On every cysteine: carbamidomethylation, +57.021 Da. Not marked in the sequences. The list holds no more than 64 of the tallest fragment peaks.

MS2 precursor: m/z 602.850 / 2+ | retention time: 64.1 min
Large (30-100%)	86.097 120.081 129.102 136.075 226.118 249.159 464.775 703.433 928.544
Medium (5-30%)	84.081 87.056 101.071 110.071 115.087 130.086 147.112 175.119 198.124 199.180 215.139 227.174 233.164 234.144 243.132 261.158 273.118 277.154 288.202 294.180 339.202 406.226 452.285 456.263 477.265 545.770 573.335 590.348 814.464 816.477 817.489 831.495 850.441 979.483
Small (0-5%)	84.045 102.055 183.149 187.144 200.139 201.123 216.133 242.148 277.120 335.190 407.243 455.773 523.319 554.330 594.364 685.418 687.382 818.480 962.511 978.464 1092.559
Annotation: [(84.045, "imm. Q-NH3"), (84.081, "imm. K-NH3"), (86.097, "imm. L/I"), (101.071, "imm. Q"), (129.102, "y1-H2O"), (130.086, "y1-NH3"), (136.075, "imm. Y"), (147.112, "y1"), (198.124, "PQ-CO internal"), (199.180, "LL-CO internal"), (216.133, "y2-H2O"), (226.118, "PQ internal"), (227.174, "LL internal"), (234.144, "y2"), (242.148, "QL internal"), (249.159, "a2"), (277.154, "b2"), (335.190, "y3"), (339.202, "LPQ internal"), (406.226, "y4"), (407.243, "y8-H2O++"), (452.285, "LPQL internal"), (455.773, "y9-H2O++"), (456.263, "y9-NH3++"), (464.775, "y9++"), (477.265, "y5"), (523.319, "PQLLA internal"), (590.348, "y6"), (685.418, "y7-H2O"), (703.433, "y7"), (814.464, "y8-NH3"), (831.495, "y8"), (928.544, "y9")]
Best hit: YLPQLLAATSK
Match confidence: 99%
Modified residues: none
Backbone bonds with an ion: 9 of 10
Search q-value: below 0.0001
Protein: Acetylcholinesterase (A0A7M7LV41)
Neutral mass: 1203.685 Da
Order not shown by the fragments: Y1-L2

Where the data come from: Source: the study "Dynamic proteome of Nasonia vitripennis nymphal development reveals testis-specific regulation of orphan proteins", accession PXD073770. Organism(s): Nasonia vitripennis. Cleavage enzyme: trypsin. Mass spectrometer used: Q Exactive HF.